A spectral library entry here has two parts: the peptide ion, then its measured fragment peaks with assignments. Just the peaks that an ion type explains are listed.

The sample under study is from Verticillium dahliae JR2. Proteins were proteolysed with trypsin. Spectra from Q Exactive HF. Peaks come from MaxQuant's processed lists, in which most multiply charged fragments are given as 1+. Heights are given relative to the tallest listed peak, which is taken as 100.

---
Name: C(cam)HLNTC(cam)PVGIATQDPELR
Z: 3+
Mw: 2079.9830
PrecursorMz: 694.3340
mz_values: [514.299, 786.303, 1039.445, 929.469, 1099.573, 858.432, 169.134, 288.204, 629.327, 757.387, 768.282, 254.151, 298.097, 175.119, 1081.557, 626.270, 982.418, 525.224, 411.178, 197.128, 911.463, 608.259, 143.118, 1152.518, 271.174, 173.092, 1042.544, 740.357, 244.094, 511.222, 393.657, 242.150, 497.272, 227.103, 1022.415, 171.112, 442.184]
intensity_values: [100, 56, 48, 39, 33, 32, 29, 20, 16, 16, 15, 12, 11, 10, 10, 9, 8, 7, 7, 6, 6, 6, 6, 4, 3, 2, 2, 2, 2, 2, 2, 2, 2, 2, 2, 2, 2]
ann: ["y4", "b6", "b9", "y8", "y10", "y7", "internal PV-CO", "y2", "y5", "y6", "b6-H2O", "internal PVG", "b2", "y1", "y10-H2O", "b5", "b8", "b4", "b3", "internal PV", "y8-H2O", "b5-H2O", "internal GI-CO", "b10", "y2-NH3", "internal AT", "y9", "y6-NH3", "internal QD", "b9-H2O^2+", "b6^2+", "internal GIA", "y4-NH3", "internal PE", "b9-NH3", "internal GI", "b7^2+"]
Match confidence: confident

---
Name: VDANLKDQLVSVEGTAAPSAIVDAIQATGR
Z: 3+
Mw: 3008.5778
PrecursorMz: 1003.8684
mz_values: [1298.706, 1369.742, 930.501, 831.433, 1165.620, 1096.600, 1043.588, 716.407, 997.531, 1201.649, 1440.780, 1183.633, 1282.693, 1114.617, 532.285, 256.129, 513.268, 1598.847, 884.445, 645.370, 1693.878, 341.219, 1264.694, 404.226, 776.407, 1622.842, 238.119, 485.273, 316.150, 641.359, 286.139, 1727.890, 685.371, 1711.884, 333.187, 1079.580, 232.141, 756.389, 1096.608, 592.318, 706.372, 1541.813, 1411.745, 785.407, 229.118]
intensity_values: [100, 19, 17, 13, 12, 12, 10, 10, 8, 6, 5, 5, 5, 5, 5, 4, 4, 4, 3, 3, 3, 3, 3, 3, 3, 2, 2, 2, 2, 2, 2, 2, 2, 2, 2, 2, 2, 2, 1, 1, 1, 1, 1, 1, 1]
ann: ["y13", "y14", "y9", "y8", "b11-H2O", "b10", "y10", "y7", "b9", "y12", "y15", "b11", "b12", "y11", "y5", "internal APS", "b5", "y17", "b8", "y6", "b17-H2O", "internal QLV", "b12-H2O", "y4", "b15-H2O^2+", "b16-H2O", "internal APS-H2O", "a5", "internal SVE", "b6", "b3", "y18", "y14^2+", "b17", "y3", "b10-NH3", "y2", "b7", "y11-H2O", "b11^2+", "b13^2+", "y16", "b13", "b15^2+", "internal VE"]
Match confidence: confident

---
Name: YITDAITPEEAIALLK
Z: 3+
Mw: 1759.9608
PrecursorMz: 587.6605
mz_values: [983.578, 249.160, 136.076, 757.485, 564.267, 288.119, 886.526, 444.318, 227.103, 199.108, 611.300, 628.440, 356.143, 427.185, 147.112, 401.204, 277.154, 260.196, 217.082, 1084.619, 557.400, 546.259, 536.271, 373.280, 540.265, 185.129, 493.227, 965.565, 129.102, 385.208, 215.139, 286.176, 130.087, 677.348, 157.134, 300.155, 369.249, 268.165, 298.212, 328.150, 314.170, 360.195, 868.507, 378.203, 649.358, 171.113, 475.218, 778.391]
intensity_values: [100, 35, 28, 27, 24, 24, 22, 19, 18, 17, 15, 15, 12, 12, 12, 12, 11, 11, 10, 10, 9, 9, 7, 7, 6, 5, 5, 5, 5, 5, 5, 5, 5, 5, 4, 3, 3, 3, 3, 3, 3, 2, 2, 2, 2, 2, 1, 1]
ann: ["y9", "a2", "imm Y", "y7", "b5", "internal TDA", "y8", "y4", "internal PE", "internal TP", "internal PEEAIA", "y6", "internal PEE", "internal PEEA", "y1", "internal ITDA", "b2", "y2", "internal TD", "y10", "y5", "b5-H2O", "a5", "y3", "internal PEEAI", "internal AI", "b4", "y9-H2O", "y1-H2O", "internal EAIA", "internal IT", "internal AIT", "y1-NH3", "b6", "internal AI-CO", "internal DAI", "internal AIAL", "internal AIT-H2O", "internal IAL", "internal TPE", "internal EAI", "b3-H2O", "y8-H2O", "b3", "a6", "internal TP-CO", "b4-H2O", "b7"]
Match confidence: confident

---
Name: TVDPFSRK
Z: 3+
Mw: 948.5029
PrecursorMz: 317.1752
mz_values: [634.366, 173.129, 74.061, 537.314, 70.066, 130.086, 120.081, 72.081, 129.102, 390.246, 185.092, 84.081, 147.113, 373.217, 217.134, 187.108, 201.123, 213.087, 375.200, 245.127, 215.103, 269.161, 183.113, 366.193]
intensity_values: [100, 85, 61, 56, 50, 43, 37, 34, 33, 32, 26, 25, 24, 15, 12, 12, 10, 8, 5, 4, 4, 3, 3, 3]
ann: ["y5", "a2", "y1^2+", "y4", "imm P", "y1-NH3", "imm F", "imm V", "y1-H2O", "y3", "internal DP-CO", "imm K-NH3", "y1", "y3-NH3", "internal PF-CO", "internal VD-CO", "b2", "internal DP", "y6^2+", "internal PF", "internal VD", "y4^2+", "b2-H2O", "y6-H2O^2+"]
Match confidence: confident